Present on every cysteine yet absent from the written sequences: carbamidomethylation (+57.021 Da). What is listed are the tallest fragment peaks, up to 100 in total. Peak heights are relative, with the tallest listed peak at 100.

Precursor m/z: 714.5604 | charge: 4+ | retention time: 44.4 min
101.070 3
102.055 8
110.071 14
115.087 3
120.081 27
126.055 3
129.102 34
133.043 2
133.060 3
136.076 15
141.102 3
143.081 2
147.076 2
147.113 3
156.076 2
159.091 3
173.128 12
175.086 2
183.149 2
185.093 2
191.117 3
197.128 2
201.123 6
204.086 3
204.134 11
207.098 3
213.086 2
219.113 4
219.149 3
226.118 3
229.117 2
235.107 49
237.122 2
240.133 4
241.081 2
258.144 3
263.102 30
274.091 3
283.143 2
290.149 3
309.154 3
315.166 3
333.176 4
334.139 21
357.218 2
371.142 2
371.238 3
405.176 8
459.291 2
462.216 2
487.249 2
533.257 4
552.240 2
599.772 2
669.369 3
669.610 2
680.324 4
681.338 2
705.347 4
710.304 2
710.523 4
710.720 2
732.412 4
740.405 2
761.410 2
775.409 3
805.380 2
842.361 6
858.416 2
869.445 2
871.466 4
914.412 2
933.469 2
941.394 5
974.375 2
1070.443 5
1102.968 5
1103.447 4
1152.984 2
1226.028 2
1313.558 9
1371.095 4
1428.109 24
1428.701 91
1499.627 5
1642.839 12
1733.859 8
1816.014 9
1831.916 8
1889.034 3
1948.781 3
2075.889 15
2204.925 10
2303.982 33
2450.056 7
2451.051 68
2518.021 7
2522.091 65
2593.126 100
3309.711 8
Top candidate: DFAAFVEKCCKADDKETCFAEEGK
Probability: 0.99
Not ruled out: none in contention
Chemical formula: C121H183N31O43S3 | Error: -4.3 ppm | Bond coverage: 17 of 23 | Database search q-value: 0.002 | Measured neutral mass: 2854.212 Da | Order not fixed by the main ion series: D1-F2, K8-K11, A12-D13, T17-C18
Fragment assignments: imm(E) 102.055, internal-AA-CO 115.087, imm(F) 120.081, y1-H2O 129.102, imm(C(cam)) 133.043, internal-AA 143.081, y1 147.113, internal-FA-CO 191.117, internal-VE-CO 201.123, y2 204.134, internal-FA 219.113, internal-VE 229.117, a2 235.107, internal-EK-H2O 240.133, internal-EK 258.144, b2 263.102, internal-FAA 290.149, y3-H2O 315.166, y3 333.176, b3 334.139, b4 405.176, y4 462.216, y5 533.257, b5 552.240, y10^2+ 599.772, y6 680.324, parent-NH3^4+ 710.304, y8 941.394, y9 1070.443, y18^2+ 1102.968, b19-H2O^2+ 1152.984, y20^2+ 1226.028, y11 1313.558, parent^2+ 1428.109, y13 1499.627, y17 2075.889, y18 2204.925, y19 2303.982, y20 2451.051, y21 2522.091, y22 2593.126

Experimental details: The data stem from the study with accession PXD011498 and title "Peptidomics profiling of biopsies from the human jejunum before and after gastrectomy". Sample origin: Homo sapiens. Recorded for this sample: material: jejunum biopsy tissue; extract: peptides, guanidine HCl homogenate, acetonitrile precipitation, HLB solid phase extraction, reduced and alkylated. The peptides were measured without protease digestion. The instrument was Q Exactive.